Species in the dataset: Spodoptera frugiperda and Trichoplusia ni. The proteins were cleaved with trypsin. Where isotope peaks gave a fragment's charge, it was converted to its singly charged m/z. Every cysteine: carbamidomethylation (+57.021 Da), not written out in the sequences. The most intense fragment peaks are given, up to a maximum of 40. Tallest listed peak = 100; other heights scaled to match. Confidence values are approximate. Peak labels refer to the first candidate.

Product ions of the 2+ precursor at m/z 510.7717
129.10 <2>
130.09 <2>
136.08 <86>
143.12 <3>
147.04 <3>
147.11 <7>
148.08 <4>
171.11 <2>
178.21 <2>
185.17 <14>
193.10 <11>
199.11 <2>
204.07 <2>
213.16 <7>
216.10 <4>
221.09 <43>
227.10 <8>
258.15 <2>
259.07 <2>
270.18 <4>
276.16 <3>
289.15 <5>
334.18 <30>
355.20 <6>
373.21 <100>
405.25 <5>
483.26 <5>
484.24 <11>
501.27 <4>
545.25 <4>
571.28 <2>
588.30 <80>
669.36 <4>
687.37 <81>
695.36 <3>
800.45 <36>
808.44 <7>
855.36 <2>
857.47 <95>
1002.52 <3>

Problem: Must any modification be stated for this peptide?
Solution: No, none.

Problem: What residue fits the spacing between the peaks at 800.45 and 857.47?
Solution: Taking the difference yields 57.02, in agreement with glycine (G), residue mass 57.02.

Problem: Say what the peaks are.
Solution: 129.10: y1-H2O, 130.09: y1-NH3, 136.08: immonium Y, 143.12: int GL-CO, 147.11: y1, 171.11: int GL, 185.17: int LV-CO, 193.10: a2, 199.11: int PE-CO, 213.16: int LV, 216.10: int SQ, 221.09: b2, 227.10: int PE, 258.15: y2-H2O, 270.18: int GLV, 276.16: y2, 334.18: b3, 355.20: y3-H2O, 373.21: y3, 483.26: y4-H2O, 484.24: y4-NH3, 501.27: y4, 571.28: y5-NH3, 588.30: y5, 669.36: y6-H2O, 687.37: y6, 800.45: y7, 857.47: y8

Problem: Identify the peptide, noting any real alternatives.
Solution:
1. YGLVSQPEK: 0.99